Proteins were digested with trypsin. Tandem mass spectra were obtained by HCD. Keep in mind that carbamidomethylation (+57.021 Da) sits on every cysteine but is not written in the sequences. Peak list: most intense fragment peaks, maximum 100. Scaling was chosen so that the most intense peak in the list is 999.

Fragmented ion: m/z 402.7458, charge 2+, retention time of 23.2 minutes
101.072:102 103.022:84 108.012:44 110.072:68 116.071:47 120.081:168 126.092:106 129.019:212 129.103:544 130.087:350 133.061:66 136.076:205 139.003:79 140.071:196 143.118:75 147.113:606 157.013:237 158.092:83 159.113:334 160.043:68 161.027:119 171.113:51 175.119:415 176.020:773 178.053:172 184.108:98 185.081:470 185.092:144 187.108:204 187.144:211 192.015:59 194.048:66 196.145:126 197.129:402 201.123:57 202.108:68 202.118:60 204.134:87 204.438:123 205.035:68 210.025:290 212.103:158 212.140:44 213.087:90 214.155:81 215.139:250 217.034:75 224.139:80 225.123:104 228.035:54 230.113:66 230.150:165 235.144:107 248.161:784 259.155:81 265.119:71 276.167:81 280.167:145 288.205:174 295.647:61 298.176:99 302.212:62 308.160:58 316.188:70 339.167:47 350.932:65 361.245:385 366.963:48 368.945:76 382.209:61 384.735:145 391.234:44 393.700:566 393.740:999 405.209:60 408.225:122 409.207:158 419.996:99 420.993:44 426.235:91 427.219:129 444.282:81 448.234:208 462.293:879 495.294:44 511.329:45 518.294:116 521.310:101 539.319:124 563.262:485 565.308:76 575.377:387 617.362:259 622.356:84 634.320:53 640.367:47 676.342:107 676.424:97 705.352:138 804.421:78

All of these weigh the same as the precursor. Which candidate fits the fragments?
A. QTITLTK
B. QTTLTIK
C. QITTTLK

Candidate A, QTITLTK. b and y ions matched to peaks: 7 for A, 5 for B and 4 for C.

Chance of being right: 99%
Peak assignments: 101.072 a1; 129.103 y1-H2O; 130.087 y1-NH3; 147.113 y1; 202.118 a2; 212.103 b2-H2O; 213.087 b2-NH3; 230.113 b2; 230.150 y2-H2O; 248.161 y2; 298.176 internal-TIT-H2O; 316.188 internal-TIT; 361.245 y3; 393.740 parent-H2O++; 426.235 b4-H2O; 427.219 b4-NH3; 444.282 y4-H2O; 462.293 y4; 539.319 b5-H2O; 575.377 y5; 640.367 b6-H2O; 676.424 y6